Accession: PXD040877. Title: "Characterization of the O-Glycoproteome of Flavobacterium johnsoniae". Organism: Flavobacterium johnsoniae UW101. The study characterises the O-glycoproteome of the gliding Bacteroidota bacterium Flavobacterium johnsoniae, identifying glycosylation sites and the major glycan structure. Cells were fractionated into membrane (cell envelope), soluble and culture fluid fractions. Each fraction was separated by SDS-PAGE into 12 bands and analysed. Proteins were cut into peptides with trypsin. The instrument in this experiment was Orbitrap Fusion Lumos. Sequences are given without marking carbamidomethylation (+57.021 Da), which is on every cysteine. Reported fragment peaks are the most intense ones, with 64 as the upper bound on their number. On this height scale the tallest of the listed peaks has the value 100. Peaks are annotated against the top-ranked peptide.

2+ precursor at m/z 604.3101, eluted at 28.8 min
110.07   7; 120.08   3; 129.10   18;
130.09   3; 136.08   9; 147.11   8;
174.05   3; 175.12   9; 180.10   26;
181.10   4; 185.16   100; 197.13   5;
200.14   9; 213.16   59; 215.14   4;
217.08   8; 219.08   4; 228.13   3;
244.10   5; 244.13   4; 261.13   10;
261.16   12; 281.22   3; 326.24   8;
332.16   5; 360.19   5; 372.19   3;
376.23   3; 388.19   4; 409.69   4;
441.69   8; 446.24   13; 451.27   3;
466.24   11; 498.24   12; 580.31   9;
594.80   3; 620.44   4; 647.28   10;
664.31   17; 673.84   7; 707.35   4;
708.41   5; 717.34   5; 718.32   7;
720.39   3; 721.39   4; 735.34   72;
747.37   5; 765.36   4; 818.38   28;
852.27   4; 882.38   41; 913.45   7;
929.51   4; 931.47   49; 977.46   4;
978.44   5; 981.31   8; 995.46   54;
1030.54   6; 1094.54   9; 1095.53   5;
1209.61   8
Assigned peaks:
- y1-H2O+, 129.10
- y1-NH3+, 130.09
- y1+, 147.11
- a2+, 185.16
- b2+, 213.16
- int. M[Oxidation]A, 219.08
- y2-NH3+, 244.13
- int. LM[Oxidation], 261.13
- y2+, 261.16
- b3+, 326.24
- int. LM[Oxidation]A, 332.16
- int. VLM[Oxidation], 360.19
- y3-NH3+, 372.19
- y7-CH4SO++, 409.69
- y7++, 441.69
- y4+, 446.24
- y8-CH4SO++, 466.24
- y8++, 498.24
- y5-NH3+, 647.28
- y5+, 664.31
- y6-NH3+, 718.32
- y6+, 735.34
- y7-CH4SO+, 818.38
- y7+, 882.38
- y8-CH4SO+, 931.47
- y8-NH3+, 978.44
- y8+, 995.46
- y9-CH4SO+, 1030.54
- y9+, 1094.54
Peptide call: IVLM[Oxidation]AW[Dioxidation]GQNK
Estimated probability: 90%
Next best: none
PTMs: oxidation on M4 and dioxidation on W6
Monoisotopic mass: 1206.6067 Da
Precursor error: -0.9 ppm
Explained intensity: 74%
Backbone bonds with an ion: 8 of 9
Protein: Glucosamine-6-phosphate deaminase (nagB, A5FB65)
Protein positions: 249-258